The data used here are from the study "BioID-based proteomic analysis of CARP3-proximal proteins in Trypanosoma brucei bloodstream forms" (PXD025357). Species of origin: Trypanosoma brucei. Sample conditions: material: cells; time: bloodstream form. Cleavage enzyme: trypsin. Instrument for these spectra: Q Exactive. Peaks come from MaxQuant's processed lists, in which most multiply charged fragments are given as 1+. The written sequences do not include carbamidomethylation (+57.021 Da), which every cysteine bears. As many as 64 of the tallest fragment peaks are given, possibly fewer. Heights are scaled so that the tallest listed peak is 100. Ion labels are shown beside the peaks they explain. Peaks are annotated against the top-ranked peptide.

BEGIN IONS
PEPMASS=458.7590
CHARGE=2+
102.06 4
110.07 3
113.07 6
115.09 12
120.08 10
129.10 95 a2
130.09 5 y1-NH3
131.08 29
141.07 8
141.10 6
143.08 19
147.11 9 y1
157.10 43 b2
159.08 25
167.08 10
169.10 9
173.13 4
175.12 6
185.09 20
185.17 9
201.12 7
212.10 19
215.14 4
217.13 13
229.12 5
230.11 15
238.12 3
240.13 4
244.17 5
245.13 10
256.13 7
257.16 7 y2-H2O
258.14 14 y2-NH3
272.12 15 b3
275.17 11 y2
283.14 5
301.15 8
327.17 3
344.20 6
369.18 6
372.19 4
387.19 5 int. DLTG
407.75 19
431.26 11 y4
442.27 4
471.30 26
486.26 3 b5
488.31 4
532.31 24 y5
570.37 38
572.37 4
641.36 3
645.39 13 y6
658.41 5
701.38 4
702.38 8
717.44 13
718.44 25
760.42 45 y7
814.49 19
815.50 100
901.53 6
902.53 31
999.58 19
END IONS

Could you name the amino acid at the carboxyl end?
K (lysine).

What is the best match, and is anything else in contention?
GVDLTGVQK (prob. 0.99)

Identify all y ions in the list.
y1, y2, y4, y5, y6 and y7.

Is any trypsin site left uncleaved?
No.

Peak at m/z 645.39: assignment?
m/z 645.39 corresponds to y6, i.e. the last 6 residues (LTGVQK), charge 1+.

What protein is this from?
Large ribosomal subunit protein eL18 (RPL18-A, P50885), residues 2 to 10.